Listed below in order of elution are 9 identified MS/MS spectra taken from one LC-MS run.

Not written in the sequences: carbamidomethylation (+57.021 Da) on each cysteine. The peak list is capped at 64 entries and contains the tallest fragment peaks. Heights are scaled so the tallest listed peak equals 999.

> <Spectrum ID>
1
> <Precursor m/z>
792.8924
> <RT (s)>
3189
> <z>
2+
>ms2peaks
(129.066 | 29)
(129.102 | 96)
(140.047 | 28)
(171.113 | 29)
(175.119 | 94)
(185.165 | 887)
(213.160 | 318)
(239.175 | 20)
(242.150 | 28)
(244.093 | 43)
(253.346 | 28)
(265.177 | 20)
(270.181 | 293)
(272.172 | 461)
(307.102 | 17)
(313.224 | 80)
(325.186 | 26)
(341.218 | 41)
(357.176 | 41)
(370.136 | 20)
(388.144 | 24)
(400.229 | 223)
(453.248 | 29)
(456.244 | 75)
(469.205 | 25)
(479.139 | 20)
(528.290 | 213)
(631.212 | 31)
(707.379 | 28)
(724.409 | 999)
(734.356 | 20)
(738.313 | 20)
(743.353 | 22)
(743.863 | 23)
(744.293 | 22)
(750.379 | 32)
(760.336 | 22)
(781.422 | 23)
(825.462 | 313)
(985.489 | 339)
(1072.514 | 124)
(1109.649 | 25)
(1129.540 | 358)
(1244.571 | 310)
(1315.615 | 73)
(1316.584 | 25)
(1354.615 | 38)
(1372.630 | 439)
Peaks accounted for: y1 = 175.119, y2 = 272.172, y3 = 400.229, y4 = 528.290, y6 = 724.409, y7 = 825.462, y8 = 985.489, y9 = 1072.514, y10 = 1129.540, y11 = 1244.571, y12 = 1315.615, y13 = 1372.630, y14++ = 743.353, b2 = 213.160, b3 = 270.181, b4 = 341.218, b5 = 456.244, b8 = 760.336, y6-NH3 = 707.379, y13-H2O = 1354.615, y14-H2O++ = 734.356, a2 = 185.165, a4 = 313.224, internal GA = 129.066, internal IG = 171.113, internal IGA = 242.150, internal GAD = 244.093, internal PVQ = 325.186, internal IGAD = 357.176, internal PVQQ = 453.248
Possible peptides: {"VIGADGSCTPVQQPR": 0.99}

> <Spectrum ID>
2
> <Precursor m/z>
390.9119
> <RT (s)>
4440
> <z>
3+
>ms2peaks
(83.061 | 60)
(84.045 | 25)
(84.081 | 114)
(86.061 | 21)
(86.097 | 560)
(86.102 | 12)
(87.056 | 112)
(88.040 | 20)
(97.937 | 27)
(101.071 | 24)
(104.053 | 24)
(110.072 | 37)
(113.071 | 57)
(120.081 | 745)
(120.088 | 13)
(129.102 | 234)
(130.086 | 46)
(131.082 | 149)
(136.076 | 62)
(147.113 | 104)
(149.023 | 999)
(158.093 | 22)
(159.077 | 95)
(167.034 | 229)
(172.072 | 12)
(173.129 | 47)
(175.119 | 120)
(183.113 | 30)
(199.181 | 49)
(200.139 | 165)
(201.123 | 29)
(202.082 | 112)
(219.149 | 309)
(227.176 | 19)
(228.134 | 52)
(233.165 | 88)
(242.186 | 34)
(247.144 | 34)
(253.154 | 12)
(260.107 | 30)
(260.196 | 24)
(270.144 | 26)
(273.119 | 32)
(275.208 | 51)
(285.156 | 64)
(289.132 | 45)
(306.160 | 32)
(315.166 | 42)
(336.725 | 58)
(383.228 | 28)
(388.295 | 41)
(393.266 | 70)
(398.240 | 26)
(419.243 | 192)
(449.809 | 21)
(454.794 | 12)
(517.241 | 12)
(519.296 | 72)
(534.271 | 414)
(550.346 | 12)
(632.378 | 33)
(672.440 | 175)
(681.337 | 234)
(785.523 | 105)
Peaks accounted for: y1 = 147.113, y2 = 275.208, y3 = 388.295, y6 = 672.440, y6++ = 336.725, y7 = 785.523, y7++ = 393.266, y8++ = 449.809, y10++ = 550.346, b2 = 159.077, b3 = 273.119, y1-H2O = 129.102, y1-NH3 = 130.086, a2 = 131.082, internal LGN = 285.156, internal SNL = 315.166, internal NLLG = 398.240, Imm-K-NH3 = 84.081, Imm-L/I = 86.097, Imm-N = 87.056
Possible peptides: {"ASNLLGNILKK": 0.99}

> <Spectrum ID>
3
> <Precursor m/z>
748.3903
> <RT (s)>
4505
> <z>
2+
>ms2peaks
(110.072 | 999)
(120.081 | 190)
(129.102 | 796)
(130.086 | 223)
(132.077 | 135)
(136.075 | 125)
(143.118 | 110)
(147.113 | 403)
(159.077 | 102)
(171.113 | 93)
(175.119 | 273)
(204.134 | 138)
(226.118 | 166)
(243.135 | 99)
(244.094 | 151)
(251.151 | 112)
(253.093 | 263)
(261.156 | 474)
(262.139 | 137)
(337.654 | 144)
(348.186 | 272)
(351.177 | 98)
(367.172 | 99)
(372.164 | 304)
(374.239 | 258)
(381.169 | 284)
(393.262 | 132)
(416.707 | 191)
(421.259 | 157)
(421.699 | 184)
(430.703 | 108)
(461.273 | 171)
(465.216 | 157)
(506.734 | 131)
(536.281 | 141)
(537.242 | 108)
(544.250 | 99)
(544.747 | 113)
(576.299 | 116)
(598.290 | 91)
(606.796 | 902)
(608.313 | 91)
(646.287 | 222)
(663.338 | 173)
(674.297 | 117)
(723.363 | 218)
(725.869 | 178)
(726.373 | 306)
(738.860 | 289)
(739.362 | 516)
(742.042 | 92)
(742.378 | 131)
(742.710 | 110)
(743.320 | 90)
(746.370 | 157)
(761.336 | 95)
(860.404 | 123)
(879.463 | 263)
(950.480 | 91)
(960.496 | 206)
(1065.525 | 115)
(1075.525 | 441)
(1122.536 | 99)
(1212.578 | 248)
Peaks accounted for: y1 = 147.113, y2 = 204.134, y3 = 261.156, y4 = 374.239, y7 = 746.370, y9 = 960.496, y10 = 1075.525, y11 = 1212.578, y11++ = 606.796, y12++ = 663.338, b2 = 171.113, b4 = 421.259, b5 = 536.281, b10 = 1122.536, y1-H2O = 129.102, y1-NH3 = 130.086, y11-NH3++ = 598.290, a2 = 143.118, a4 = 393.262, Imm-H = 110.072
Possible peptides: {"GLIHDTLNEELGGK": 0.99}

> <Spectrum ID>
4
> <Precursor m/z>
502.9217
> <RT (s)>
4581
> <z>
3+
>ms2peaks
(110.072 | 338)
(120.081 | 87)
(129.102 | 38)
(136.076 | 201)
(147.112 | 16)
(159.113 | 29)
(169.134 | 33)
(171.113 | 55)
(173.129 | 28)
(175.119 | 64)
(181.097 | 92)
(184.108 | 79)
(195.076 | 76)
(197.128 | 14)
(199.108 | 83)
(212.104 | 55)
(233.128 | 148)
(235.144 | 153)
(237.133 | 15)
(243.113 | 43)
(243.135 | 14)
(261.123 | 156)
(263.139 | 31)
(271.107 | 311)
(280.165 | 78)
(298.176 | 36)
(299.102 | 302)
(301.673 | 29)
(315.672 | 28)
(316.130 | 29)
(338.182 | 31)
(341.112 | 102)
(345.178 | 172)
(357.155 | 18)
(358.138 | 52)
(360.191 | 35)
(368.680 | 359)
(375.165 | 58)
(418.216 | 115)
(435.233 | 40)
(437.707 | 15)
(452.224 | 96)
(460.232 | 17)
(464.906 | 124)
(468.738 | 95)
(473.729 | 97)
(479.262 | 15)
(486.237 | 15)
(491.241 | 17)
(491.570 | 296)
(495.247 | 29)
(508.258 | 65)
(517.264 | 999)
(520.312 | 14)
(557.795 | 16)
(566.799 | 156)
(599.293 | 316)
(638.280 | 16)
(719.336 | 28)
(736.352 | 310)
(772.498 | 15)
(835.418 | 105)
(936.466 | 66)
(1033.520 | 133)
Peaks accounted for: y1 = 175.119, y2 = 338.182, y3 = 452.224, y4 = 599.293, y5 = 736.352, y5++ = 368.680, y6 = 835.418, y6++ = 418.216, y7 = 936.466, y7++ = 468.738, y8 = 1033.520, y8++ = 517.264, y9++ = 566.799, y11+++ = 464.906, b2 = 212.104, b3 = 375.165, y8-H2O++ = 508.258, y9-H2O++ = 557.795, b2-NH3 = 195.076, b3-H2O = 357.155, b3-NH3 = 358.138, a2 = 184.108, internal VP-CO = 169.134, internal PT-CO = 171.113, internal PT-H2O = 181.097, internal VP = 197.128, internal PT = 199.108, internal PY-CO = 233.128, internal YV-CO = 235.144, internal VH = 237.133, internal PY = 261.123, internal YV = 263.139, internal VPT-H2O = 280.165, internal VPT = 298.176, internal PYV = 360.191, internal PTVH = 435.233, Imm-H = 110.072, Imm-F = 120.081, Imm-Y = 136.076
Possible peptides: {"NPYVPTVHFNYR": 0.99}

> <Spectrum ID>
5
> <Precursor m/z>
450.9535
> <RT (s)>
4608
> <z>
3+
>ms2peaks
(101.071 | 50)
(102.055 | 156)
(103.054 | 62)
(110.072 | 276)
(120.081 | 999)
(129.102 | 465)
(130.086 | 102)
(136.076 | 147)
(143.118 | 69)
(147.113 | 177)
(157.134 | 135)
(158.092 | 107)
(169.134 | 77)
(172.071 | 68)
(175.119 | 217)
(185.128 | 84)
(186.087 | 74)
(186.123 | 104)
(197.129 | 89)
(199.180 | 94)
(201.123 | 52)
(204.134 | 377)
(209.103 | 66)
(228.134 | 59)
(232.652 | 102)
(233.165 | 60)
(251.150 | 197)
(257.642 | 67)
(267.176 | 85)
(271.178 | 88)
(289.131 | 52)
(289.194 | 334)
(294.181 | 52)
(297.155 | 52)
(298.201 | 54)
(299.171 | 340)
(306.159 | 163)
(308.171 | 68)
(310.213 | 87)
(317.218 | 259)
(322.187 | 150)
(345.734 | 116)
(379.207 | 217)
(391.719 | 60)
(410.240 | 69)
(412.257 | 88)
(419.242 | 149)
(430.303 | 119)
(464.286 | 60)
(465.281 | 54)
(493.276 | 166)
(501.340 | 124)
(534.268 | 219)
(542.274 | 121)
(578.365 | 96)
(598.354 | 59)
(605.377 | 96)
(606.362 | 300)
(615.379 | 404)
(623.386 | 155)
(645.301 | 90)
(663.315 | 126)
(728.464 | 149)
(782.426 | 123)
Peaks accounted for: y1 = 147.113, y2 = 204.134, y3 = 317.218, y4 = 430.303, y5 = 501.340, y6 = 615.379, y7 = 728.464, b2 = 186.087, b6 = 623.386, y1-H2O = 129.102, y1-NH3 = 130.086, y2-H2O = 186.123, y6-NH3 = 598.354, b3-NH3 = 297.155, b5-NH3 = 493.276, b6-H2O = 605.377, b6-NH3 = 606.362, a1 = 101.071, a2 = 158.092, internal INA = 299.171, internal PVL = 310.213, internal LINA = 412.257
Possible peptides: {"QGKPVLINALIGK": 0.99}

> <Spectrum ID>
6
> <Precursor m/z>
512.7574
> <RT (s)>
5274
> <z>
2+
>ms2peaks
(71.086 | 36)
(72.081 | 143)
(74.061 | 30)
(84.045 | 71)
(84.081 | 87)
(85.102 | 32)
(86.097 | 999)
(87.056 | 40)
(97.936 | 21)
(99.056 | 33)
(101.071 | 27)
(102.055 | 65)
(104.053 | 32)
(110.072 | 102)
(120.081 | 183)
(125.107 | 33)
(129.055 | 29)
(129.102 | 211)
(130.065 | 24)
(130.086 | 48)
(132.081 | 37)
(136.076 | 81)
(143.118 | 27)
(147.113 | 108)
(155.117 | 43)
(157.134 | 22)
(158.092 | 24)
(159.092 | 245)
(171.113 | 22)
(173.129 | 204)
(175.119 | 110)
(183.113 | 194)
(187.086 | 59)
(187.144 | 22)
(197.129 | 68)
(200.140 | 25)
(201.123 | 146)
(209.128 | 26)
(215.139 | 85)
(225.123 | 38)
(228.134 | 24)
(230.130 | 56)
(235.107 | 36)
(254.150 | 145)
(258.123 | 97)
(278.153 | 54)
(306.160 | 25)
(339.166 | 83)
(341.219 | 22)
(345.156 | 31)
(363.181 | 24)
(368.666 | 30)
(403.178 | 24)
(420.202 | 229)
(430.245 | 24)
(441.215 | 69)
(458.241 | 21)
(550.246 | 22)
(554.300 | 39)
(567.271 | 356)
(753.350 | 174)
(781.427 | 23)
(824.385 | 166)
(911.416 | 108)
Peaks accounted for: y1 = 175.119, y2 = 306.160, y3 = 363.181, y4 = 420.202, y5 = 567.271, y6 = 753.350, y7 = 824.385, y8 = 911.416, b2 = 201.123, b4 = 458.241, y1-NH3 = 158.092, y4-NH3 = 403.178, y5-NH3 = 550.246, y6-NH3++ = 368.666, b2-H2O = 183.113, b3-H2O = 254.150, a2 = 173.129, a4 = 430.245, internal AW-CO = 230.130, internal AW = 258.123, internal SAW = 345.156, Imm-L/I = 86.097, Imm-M = 104.053, Imm-F = 120.081, Imm-W = 159.092
Possible peptides: {"LSAWFGGMR": 0.99}

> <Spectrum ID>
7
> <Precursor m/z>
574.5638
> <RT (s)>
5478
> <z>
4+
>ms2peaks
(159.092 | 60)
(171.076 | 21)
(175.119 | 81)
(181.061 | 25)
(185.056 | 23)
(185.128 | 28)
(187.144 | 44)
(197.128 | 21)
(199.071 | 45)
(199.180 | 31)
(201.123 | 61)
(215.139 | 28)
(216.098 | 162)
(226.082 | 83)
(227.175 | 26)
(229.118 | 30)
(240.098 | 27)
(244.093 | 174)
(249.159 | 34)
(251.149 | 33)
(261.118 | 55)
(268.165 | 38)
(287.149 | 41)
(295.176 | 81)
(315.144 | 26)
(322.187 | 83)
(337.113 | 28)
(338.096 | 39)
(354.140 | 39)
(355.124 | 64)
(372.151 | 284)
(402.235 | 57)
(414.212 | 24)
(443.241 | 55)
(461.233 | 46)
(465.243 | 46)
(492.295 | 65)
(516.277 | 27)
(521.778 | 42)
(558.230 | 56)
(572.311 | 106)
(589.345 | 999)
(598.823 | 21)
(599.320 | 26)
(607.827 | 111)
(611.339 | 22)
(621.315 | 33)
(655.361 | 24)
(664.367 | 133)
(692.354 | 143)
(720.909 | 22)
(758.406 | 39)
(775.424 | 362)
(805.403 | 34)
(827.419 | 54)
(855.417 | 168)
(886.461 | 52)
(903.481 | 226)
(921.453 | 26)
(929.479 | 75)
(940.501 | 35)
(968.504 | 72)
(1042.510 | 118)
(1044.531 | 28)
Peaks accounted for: y4 = 402.235, y5 = 516.277, y7 = 758.406, y9 = 929.479, y9++ = 465.243, y10++ = 521.778, y11++ = 572.311, y12++ = 607.827, y13++ = 664.367, y13+++ = 443.241, y14++ = 720.909, b5 = 621.315, b6 = 692.354, b7 = 855.417, b8 = 968.504, y2-NH3 = 201.123, y12-H2O++ = 598.823, y12-NH3++ = 599.320, y13-H2O++ = 655.361, a7 = 827.419, a8 = 940.501, internal GNNK = 414.212
Possible peptides: {"MRYVAAYLLATLGNNKNPSAK": 0.99}

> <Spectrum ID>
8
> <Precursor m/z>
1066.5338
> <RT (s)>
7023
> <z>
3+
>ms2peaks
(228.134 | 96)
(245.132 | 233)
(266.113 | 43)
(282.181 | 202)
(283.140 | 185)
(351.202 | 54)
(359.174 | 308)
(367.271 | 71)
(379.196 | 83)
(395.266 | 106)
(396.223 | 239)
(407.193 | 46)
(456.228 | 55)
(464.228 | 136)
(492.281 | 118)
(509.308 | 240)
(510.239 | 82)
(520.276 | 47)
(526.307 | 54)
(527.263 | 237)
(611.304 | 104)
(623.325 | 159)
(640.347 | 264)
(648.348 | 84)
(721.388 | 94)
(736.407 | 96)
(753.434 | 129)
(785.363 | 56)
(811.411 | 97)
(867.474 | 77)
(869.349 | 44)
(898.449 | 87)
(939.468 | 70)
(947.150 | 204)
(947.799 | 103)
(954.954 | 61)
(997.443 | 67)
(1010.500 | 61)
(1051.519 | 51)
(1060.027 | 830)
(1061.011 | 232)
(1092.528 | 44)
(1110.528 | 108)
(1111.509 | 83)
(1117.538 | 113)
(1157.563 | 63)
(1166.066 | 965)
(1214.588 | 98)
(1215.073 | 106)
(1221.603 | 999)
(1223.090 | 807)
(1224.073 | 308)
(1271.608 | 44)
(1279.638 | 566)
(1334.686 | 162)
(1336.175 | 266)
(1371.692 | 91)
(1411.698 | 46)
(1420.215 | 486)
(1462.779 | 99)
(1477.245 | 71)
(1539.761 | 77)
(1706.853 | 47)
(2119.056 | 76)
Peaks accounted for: y4 = 464.228, y6 = 648.348, y7 = 811.411, y8 = 939.468, y9 = 1010.500, y11 = 1221.603, y11++ = 611.304, y12 = 1334.686, y13 = 1462.779, y15 = 1706.853, y17++ = 954.954, y19 = 2119.056, y19++ = 1060.027, y20++ = 1117.538, y21++ = 1166.066, y22++ = 1223.090, y23++ = 1279.638, y24++ = 1336.175, y25++ = 1371.692, y26++ = 1420.215, y26+++ = 947.150, y27++ = 1477.245, b2 = 245.132, b3 = 359.174, b4 = 456.228, b5 = 527.263, b6 = 640.347, b7 = 753.434, b8 = 867.474, y19-NH3++ = 1051.519, y21-NH3++ = 1157.563, y26-NH3++ = 1411.698, b5-NH3 = 510.239, b6-NH3 = 623.325, b7-NH3 = 736.407, internal IN = 228.134, internal PAL = 282.181, internal NPA = 283.140, internal PALI = 395.266, internal INPA = 396.223, internal PALIN = 509.308
Possible peptides: {"MINPALINPDPLSDEDKLPNAQYAISMAR": 0.99}

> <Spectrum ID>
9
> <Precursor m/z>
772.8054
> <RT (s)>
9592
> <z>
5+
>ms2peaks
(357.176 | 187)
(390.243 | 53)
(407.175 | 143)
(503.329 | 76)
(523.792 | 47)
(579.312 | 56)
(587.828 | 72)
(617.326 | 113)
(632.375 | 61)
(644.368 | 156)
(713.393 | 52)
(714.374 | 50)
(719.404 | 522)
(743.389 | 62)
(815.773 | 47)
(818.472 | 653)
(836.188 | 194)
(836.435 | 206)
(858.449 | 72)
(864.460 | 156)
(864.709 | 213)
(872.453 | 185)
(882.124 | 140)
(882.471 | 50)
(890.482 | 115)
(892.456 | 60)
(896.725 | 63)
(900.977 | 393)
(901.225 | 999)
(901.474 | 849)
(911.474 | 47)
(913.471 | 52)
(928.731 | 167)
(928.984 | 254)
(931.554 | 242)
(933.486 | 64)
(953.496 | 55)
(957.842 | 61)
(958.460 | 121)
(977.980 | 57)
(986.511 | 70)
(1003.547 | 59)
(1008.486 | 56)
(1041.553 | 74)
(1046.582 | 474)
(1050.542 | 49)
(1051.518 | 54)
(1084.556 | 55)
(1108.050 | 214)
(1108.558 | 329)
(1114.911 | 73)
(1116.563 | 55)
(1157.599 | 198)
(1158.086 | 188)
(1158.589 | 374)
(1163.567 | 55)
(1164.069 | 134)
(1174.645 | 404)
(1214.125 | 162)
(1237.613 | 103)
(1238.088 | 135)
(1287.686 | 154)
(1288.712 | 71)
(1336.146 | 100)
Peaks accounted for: y3 = 390.243, y4 = 503.329, y5 = 632.375, y6 = 719.404, y7 = 818.472, y8 = 931.554, y9 = 1046.582, y9++ = 523.792, y10 = 1174.645, y10++ = 587.828, y11++ = 644.368, b3 = 407.175, b16++ = 900.977, b22++ = 1237.613, b31+++ = 1157.599, y10-NH3++ = 579.312, b16-NH3++ = 892.456, internal LQD = 357.176
Possible peptides: {"MQFLGYHLNIAEVGARMEGLQDVIQDIVSEIKSR": 0.90}

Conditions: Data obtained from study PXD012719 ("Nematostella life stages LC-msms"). The biological material was derived from Nematostella vectensis. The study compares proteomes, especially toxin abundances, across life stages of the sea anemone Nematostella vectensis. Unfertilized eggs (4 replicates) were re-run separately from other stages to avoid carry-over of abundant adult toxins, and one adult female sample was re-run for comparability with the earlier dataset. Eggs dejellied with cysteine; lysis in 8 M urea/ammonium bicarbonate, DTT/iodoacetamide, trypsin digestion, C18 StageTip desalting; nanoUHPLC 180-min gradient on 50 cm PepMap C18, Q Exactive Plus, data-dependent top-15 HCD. For digestion, trypsin was used. These are HCD spectra.